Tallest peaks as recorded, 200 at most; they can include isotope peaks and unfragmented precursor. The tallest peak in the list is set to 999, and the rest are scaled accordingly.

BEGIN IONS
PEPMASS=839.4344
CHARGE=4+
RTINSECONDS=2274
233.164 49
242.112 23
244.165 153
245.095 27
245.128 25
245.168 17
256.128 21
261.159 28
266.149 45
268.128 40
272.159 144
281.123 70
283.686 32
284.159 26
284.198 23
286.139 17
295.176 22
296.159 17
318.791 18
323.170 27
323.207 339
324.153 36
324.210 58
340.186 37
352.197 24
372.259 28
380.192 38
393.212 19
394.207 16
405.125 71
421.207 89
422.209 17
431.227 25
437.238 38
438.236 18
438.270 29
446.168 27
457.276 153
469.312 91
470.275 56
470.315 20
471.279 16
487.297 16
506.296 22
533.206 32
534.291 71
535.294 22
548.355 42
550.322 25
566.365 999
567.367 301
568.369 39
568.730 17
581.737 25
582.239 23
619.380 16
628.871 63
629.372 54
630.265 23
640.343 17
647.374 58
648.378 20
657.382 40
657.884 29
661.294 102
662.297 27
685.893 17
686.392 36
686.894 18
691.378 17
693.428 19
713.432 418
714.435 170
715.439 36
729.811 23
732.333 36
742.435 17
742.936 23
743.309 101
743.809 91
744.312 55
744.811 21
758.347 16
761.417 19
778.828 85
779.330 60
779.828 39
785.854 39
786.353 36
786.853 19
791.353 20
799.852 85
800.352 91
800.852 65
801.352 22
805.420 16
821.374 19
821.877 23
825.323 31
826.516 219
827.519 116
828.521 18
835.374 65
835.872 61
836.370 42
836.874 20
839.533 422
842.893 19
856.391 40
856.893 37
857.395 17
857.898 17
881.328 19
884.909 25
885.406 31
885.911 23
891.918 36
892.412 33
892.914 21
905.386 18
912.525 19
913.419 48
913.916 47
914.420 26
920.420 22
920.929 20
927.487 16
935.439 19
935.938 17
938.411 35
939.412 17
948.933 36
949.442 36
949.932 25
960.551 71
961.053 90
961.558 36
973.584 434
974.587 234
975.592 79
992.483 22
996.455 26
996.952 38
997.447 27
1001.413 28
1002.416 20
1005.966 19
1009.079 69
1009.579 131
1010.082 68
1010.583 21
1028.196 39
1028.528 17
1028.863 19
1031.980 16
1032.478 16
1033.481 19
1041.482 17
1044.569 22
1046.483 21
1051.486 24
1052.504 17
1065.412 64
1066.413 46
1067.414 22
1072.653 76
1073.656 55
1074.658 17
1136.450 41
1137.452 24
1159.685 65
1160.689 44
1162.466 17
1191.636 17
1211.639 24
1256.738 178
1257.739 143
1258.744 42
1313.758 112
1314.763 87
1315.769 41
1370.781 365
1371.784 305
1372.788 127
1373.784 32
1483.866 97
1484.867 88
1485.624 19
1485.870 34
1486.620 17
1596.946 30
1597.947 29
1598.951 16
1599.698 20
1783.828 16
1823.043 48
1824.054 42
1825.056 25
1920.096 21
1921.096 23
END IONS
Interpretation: no confident match

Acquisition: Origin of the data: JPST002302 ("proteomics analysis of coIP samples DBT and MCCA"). Organism(s): Mus musculus. Experimental condition: treatment: anti-DBT antibody pull-down. Enzyme used for proteolysis: trypsin. Instrument and fragmentation method: Q Exactive, HCD.